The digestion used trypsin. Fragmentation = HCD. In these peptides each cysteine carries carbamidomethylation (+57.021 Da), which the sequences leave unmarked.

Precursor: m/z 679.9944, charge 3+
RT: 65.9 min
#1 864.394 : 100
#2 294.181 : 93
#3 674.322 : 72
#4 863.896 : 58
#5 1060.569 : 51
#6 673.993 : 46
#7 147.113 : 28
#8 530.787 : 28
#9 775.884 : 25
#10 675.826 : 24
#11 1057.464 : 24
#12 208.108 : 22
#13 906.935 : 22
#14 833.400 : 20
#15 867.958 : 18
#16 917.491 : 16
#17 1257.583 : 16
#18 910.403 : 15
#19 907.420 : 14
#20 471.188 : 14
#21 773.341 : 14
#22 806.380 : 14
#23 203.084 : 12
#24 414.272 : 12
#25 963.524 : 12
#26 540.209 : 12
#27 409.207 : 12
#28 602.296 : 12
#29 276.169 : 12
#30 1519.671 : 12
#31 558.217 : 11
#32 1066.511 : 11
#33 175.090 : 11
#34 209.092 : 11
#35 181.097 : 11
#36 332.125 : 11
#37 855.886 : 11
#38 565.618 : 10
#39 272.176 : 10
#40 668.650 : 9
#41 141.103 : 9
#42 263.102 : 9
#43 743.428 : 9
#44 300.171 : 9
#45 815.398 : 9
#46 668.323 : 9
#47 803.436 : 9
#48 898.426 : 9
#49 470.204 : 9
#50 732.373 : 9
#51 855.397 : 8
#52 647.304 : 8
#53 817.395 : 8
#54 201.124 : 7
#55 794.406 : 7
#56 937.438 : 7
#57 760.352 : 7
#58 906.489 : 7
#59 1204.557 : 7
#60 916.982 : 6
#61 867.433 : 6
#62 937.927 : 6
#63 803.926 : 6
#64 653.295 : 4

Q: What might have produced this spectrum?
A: QPFDSIFHSVRAEDDFK (0.99)

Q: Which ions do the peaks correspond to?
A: y1 at 147.113, internal SI at 201.124, b2-18 at 208.108, b2-17 at 209.092, internal FD at 263.102, y2-18 at 276.169, y2 at 294.181, y3 at 409.207, b4-18 at 470.204, b4-17 at 471.188, b5-17 at 558.217, y10^2 at 602.296, prec-18^3 at 673.993, prec-17^3 at 674.322, y11^2 at 675.826, y12^2 at 732.373, y13^2 at 775.884, b14-18^2 at 806.380, b14^2 at 815.398, b7-18 at 817.395, y14^2 at 833.400, b15-18^2 at 863.896, b15-17^2 at 864.394, y15-17^2 at 898.426, y15^2 at 906.935, b16-18^2 at 937.438, b16-17^2 at 937.927, y9 at 1066.511

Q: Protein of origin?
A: E3 ubiquitin-protein ligase Topors (TOPORS, Q9NS56), residues 143 to 159.